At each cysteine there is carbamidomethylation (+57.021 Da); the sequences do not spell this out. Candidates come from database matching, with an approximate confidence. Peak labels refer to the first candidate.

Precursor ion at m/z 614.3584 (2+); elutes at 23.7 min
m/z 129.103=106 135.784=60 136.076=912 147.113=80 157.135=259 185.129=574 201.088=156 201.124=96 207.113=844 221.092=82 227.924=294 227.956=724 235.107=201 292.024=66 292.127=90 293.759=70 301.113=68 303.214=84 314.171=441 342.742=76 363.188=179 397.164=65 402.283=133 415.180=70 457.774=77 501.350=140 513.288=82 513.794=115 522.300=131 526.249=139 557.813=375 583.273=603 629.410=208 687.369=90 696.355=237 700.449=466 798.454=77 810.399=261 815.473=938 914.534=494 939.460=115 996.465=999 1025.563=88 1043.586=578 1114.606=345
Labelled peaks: 129.103 [y(1)-H2O], 147.113 [y(1)], 157.135 [a(2)], 185.129 [b(2)], 201.088 [internal AE], 303.214 [y(2)], 314.171 [b(3)], 402.283 [y(3)], 415.180 [internal AEVD], 457.774 [y(8)(2+)], 501.350 [y(4)], 513.288 [y(9)-H2O(2+)], 522.300 [y(9)(2+)], 557.813 [y(10)(2+)], 629.410 [y(5)], 700.449 [y(6)], 798.454 [y(7)-NH3], 815.473 [y(7)], 914.534 [y(8)], 1025.563 [y(9)-H2O], 1043.586 [y(9)]
Likeliest peptide: IAEVDAQVVRK (prob. 0.99)
Precursor error: +3.2 ppm
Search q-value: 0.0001
Observed mass: 1226.702 Da

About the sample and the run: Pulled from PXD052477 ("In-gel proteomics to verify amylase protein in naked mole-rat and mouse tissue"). The study covers Mus musculus and Heterocephalus glaber. The protease used was trypsin. Spectra were recorded on Orbitrap Exploris 480 using HCD fragmentation.